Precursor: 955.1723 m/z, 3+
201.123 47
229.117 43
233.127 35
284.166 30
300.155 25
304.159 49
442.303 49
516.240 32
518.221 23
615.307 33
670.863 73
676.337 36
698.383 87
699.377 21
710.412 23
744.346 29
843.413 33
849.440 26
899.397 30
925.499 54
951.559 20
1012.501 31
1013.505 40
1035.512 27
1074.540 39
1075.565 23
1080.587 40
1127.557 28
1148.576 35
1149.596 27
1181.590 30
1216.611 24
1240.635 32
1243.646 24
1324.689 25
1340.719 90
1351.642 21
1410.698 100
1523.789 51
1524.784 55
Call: GLEVIEAHWLFDIPYEQIDVVLHK
Posterior probability: 90%
Other candidates: -
Modified residues: none | Theoretical neutral mass: 2862.4956 Da | Error: -0.2 ppm | Intensity explained: 41% | Backbone bonds with an ion: 10 of 23 | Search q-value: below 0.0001 | Source protein: 1-deoxy-D-xylulose 5-phosphate reductoisomerase (dxr, A0ABM5LWK5) | Residues: 217-240 | Taxon: Bacillus atrophaeus | Neutral mass: 2862.495 Da | Residues the ladder does not order: G1-E3, V4-H8, L10-D12, Q17-I18, D19-L22, H23-K24
Assignments:
mz,ion
284.17,y2+
300.16,b3+
518.22,int(PYEQ)
670.86,y11++
710.41,y6+
849.44,b8+
951.56,y8+
1012.50,b17-NH3++
1035.51,b9+
1080.59,y9+
1243.65,y10+
1340.72,y11+
1410.70,b12+
1523.79,b13+
1524.78,b13+ M+1

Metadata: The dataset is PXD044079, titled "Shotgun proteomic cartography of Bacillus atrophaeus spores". Source species: Bacillus atrophaeus ATCC 9372. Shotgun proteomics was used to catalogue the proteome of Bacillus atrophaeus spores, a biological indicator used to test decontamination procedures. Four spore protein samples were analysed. Experimental condition: strain: ATCC 9372; material: spores; extract: SDS-PAGE single band, trypsin digest. Proteolytic enzyme: trypsin. The mass spectrometer used for acquisition was Q Exactive HF.